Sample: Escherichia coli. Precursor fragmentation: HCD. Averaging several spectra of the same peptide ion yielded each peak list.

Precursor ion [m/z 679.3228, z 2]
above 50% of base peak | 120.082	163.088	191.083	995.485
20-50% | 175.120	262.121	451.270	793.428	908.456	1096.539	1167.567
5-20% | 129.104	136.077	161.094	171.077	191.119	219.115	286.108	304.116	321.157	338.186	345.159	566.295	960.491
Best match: [+43.0058]-FATSDLNDLYR (0.99)
PTMs: carbamylation on the N-terminus; Elemental formula: C59H88N16O21; Calculated monoisotopic mass: 1356.6310 Da; Backbone bonds with an ion: 9 of 10; Protein: DNA-directed RNA polymerase subunit beta' (rpoC, P0A8T7); Stretches of unproven order: L6-N7
Peak annotations:
* 191.08 = b1
* 120.08 = F immonium
* 163.09 = a1
* 995.49 = y8
* 262.12 = b2
* 793.43 = y6
* 1096.54 = y9
* 908.46 = y7
* 451.27 = y3
* 175.12 = y1
* 1167.57 = y10
* 338.19 = y2
* 566.30 = y4
* 345.16 = b3-H2O
* 286.11 = int TSD-H2O
* 136.08 = Y immonium
* 321.16 = y2-NH3
* 304.12 = int TSD